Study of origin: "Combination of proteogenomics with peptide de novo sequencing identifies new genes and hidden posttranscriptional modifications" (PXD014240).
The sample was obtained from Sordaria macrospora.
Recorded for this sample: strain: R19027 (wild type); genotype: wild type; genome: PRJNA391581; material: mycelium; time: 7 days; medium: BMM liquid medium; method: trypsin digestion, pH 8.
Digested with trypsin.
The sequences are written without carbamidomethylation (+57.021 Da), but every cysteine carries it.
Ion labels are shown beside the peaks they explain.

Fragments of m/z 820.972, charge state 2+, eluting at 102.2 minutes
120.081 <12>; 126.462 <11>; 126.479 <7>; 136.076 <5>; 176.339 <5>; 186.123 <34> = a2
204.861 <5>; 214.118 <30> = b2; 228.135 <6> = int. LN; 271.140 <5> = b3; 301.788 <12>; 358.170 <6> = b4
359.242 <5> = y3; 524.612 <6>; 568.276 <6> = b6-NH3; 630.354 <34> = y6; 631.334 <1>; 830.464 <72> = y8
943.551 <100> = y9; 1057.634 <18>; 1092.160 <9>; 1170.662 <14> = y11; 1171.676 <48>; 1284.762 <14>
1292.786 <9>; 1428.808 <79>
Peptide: NVGSLNILSIAAELAR
How sure: very strong, 99%
Not ruled out: -
Mods: none | Molecular formula: C71H125N21O23 | Calculated monoisotopic mass: 1639.9257 Da | Intensity explained: 57% | Bond coverage: 8 of 15 | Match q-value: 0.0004 | Protein match: Dihydrolipoamide acetyltransferase component of pyruvate dehydrogenase complex (SMACR_04361, A0A8S9A1K4) | Residues: 430-445 | Taxon: Sordaria macrospora | Precursor neutral mass: 1639.929 Da | Order not fixed by the main ion series: N1-V2, N6-I7, S9-I10, A11-E13, L14-R16